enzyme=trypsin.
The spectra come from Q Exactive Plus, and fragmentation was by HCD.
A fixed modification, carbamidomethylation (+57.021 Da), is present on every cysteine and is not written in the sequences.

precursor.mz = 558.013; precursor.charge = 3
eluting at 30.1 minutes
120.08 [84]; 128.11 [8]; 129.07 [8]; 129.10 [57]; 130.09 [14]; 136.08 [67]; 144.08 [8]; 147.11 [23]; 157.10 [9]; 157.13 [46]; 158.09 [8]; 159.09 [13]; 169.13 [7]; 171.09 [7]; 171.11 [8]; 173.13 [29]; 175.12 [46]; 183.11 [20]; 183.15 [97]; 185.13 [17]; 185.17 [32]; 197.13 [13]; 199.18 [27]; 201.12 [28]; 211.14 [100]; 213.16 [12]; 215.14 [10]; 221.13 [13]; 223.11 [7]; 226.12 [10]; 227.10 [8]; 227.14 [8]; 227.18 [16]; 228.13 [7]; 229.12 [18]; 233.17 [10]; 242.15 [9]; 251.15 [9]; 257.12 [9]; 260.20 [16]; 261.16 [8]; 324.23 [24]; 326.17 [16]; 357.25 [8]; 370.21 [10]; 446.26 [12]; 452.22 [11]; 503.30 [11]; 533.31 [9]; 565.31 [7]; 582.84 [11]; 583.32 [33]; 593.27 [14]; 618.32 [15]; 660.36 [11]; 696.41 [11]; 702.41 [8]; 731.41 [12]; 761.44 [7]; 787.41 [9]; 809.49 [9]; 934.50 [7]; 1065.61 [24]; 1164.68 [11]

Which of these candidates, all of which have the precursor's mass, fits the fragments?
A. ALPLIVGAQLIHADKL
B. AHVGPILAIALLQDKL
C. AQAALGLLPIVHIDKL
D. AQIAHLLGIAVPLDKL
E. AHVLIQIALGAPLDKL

Choice A, ALPLIVGAQLIHADKL.

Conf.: 0.99
Labelled peaks: 157.13 [a2]; 185.13 [b2]; 260.20 [y2]; 446.26 [y4]; 533.31 [y10^2+]; 565.31 [y5-H2O]; 582.84 [y11^2+]; 583.32 [y5]; 696.41 [y6]; 809.49 [y7]; 1065.61 [y10]; 1164.68 [y11]